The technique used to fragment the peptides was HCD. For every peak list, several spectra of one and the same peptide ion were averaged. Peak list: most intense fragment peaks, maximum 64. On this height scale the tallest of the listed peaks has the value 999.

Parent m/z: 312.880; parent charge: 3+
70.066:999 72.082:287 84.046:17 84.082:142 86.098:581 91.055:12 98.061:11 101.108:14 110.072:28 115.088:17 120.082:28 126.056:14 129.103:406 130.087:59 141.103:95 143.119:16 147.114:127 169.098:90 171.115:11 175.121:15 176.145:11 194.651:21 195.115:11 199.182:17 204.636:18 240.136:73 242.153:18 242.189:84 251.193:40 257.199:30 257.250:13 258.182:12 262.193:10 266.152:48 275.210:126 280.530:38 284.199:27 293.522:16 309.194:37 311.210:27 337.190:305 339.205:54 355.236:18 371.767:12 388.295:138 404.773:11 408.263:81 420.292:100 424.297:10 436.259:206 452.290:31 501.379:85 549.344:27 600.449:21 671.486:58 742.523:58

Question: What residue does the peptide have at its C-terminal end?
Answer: It is lysine (K).

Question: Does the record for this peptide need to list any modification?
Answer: No modification to report.

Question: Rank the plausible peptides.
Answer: PPAAVLLKK
P(correct): 99%
Alternatives: none found

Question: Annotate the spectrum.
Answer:
70.07,imm. P
72.08,imm. V
84.08,imm. K-NH3
86.10,imm. L/I
101.11,imm. K
129.10,y1-H2O
130.09,y1-NH3
141.10,internal PA-CO
143.12,internal AV-CO
147.11,y1
169.10,internal PA
171.12,internal AV
194.65,y3^2+
195.12,b2
240.14,internal PAA
242.15,internal AAV
242.19,internal LK
251.19,y4^2+
257.20,y2-H2O
258.18,y2-NH3
266.15,b3
275.21,y2
280.53,y8^3+
284.20,internal AVL
309.19,a4
337.19,b4
339.21,internal PAAV
355.24,internal AAVL
371.77,y7^2+
388.30,y3
408.26,a5
420.29,y8^2+
436.26,b5
452.29,internal PAAVL
501.38,y4
549.34,b6
600.45,y5
671.49,y6
742.52,y7